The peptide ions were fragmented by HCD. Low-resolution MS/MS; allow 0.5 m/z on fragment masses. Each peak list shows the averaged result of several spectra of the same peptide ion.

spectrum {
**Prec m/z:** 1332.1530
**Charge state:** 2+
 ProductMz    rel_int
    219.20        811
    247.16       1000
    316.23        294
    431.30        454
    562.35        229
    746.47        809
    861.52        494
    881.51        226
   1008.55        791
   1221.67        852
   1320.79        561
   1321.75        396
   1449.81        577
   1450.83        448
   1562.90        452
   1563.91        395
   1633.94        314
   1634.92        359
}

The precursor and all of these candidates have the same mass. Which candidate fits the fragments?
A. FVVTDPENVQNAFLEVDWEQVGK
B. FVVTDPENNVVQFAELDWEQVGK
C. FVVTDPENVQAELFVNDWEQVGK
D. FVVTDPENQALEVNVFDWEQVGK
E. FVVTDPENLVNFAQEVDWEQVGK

FVVTDPENQALEVNVFDWEQVGK, listed as D. Matched b and y ions stand at 6 for A, 8 for B, 7 for C, 12 for D and 6 for E.

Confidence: 0.99
Peak labels: 219.20 is a2, 247.16 is b2, 431.30 is y4, 562.35 is b5, 746.47 is y6, 861.52 is y7, 881.51 is y15 2+, 1008.55 is y8, 1221.67 is y10, 1320.79 is y11, 1321.75 is y11 iso1, 1449.81 is y12, 1450.83 is y12 iso1, 1562.90 is y13, 1563.91 is y13 iso1, 1633.94 is y14, 1634.92 is y14 iso1